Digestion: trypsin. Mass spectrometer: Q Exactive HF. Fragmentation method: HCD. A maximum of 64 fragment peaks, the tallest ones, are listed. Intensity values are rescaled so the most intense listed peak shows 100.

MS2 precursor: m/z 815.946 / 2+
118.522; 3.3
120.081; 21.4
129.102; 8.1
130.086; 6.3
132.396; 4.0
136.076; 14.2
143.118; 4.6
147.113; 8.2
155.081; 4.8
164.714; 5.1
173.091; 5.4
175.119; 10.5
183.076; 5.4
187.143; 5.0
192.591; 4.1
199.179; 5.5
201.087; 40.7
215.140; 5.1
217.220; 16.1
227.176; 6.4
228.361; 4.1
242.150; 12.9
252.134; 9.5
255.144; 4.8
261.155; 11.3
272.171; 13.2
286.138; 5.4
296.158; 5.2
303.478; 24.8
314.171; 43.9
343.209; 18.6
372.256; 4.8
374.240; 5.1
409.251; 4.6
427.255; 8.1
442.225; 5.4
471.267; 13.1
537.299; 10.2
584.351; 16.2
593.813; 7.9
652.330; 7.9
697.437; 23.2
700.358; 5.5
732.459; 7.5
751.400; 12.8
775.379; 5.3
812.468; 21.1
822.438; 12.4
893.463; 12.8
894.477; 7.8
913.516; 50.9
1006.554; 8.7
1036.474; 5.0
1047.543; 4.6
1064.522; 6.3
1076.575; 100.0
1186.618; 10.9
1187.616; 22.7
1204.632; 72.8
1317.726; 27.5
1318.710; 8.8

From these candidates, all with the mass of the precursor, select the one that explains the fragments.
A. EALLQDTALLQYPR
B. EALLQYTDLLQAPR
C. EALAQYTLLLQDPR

B (EALLQYTDLLQAPR). Ion matches (b and y): 8 for A, 15 for B and 5 for C.

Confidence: 0.99
Assignments: 175.119 y1, 272.171 y2, 343.209 y3, 471.267 y4, 584.351 y5, 697.437 y6, 812.468 y7, 913.516 y8, 1076.575 y9, 1204.632 y10, 1317.726 y11, 201.087 b2, 314.171 b3, 427.255 b4, 1047.543 b9, 255.144 y2-17, 1186.618 y10-18, 1187.616 y10-17, 593.813 y10-18^2, 183.076 b2-18, 296.158 b3-18, 537.299 b5-18, 173.091 a2, 199.179 int LL-28, 227.176 int LL, 242.150 int LQ, 136.076 immonium Y